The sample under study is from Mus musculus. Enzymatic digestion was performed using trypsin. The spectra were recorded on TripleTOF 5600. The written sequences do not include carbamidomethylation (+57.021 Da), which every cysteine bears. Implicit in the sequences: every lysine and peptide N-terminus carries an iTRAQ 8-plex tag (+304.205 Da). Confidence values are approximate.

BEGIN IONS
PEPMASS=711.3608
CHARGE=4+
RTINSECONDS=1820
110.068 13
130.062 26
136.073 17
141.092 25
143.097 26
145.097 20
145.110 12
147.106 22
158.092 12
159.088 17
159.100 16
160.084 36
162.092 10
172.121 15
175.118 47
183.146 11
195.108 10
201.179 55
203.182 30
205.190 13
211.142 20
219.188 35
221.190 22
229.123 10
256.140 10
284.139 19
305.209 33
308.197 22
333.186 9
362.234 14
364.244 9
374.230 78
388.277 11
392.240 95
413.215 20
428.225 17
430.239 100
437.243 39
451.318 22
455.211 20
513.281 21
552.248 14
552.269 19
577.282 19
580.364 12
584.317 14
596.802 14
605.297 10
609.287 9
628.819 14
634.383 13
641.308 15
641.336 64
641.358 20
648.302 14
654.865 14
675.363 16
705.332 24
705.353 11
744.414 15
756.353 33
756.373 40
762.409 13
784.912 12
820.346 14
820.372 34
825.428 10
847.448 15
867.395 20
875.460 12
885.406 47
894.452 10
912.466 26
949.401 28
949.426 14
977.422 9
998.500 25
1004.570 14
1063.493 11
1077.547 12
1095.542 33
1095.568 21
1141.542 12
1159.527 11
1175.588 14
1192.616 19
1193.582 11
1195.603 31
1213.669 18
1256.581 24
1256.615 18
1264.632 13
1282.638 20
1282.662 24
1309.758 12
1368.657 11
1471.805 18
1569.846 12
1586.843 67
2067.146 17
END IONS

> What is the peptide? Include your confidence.
SPWSNKYDPPLEDGAM[Oxidation]PSAR (prob. 99%)

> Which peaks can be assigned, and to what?
Y immonium	136.073
y1-NH3	158.092
W immonium	159.088
y1	175.118
tag ion	305.209
internal-PPL	308.197
y3	333.186
a1	364.244
b1	392.240
y4-NH3	413.215
y4	430.239
internal-PLED	455.211
y5	577.282
internal-PPLEDG	609.287
internal-SNK	634.383
y7-CH4SO	641.336
y6	648.302
b6 2+	654.865
b3	675.363
y7	705.332
b4	762.409
b8-H2O 2+	784.912
y8	820.372
y9-CH4SO	885.406
y9	949.401
y11-CH4SO	1095.542
y11-H2O	1141.542
y11	1159.527
y12	1256.581
b7	1471.805
b8-NH3	1569.846
b8	1586.843

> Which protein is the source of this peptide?
F-actin-capping protein subunit beta (Capzb, P47757), residues 73 to 92.